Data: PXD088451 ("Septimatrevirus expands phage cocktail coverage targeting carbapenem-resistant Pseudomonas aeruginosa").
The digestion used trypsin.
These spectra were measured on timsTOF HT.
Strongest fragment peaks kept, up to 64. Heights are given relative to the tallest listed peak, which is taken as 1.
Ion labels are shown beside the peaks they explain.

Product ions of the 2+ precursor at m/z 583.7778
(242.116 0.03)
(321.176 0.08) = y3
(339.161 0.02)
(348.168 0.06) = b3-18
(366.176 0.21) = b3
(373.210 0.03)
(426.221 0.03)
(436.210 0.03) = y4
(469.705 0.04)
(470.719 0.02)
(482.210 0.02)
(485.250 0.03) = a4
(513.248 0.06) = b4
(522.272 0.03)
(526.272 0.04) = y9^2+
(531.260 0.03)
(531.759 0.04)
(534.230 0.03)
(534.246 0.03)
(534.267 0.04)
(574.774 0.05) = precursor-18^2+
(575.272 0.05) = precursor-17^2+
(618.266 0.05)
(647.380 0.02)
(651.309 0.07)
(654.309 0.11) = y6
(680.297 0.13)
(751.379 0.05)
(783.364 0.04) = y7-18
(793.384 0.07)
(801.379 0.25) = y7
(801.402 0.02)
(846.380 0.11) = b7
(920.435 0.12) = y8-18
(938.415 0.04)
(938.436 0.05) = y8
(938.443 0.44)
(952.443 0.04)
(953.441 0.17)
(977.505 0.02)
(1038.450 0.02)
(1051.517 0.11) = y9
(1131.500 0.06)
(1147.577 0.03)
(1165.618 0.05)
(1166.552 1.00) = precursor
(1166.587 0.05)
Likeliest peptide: DLHFAFDSSK 99%
Modifications: none; Molecular formula: C53H75N13O17; Explained intensity: 58%; Observed mass: 1165.541 Da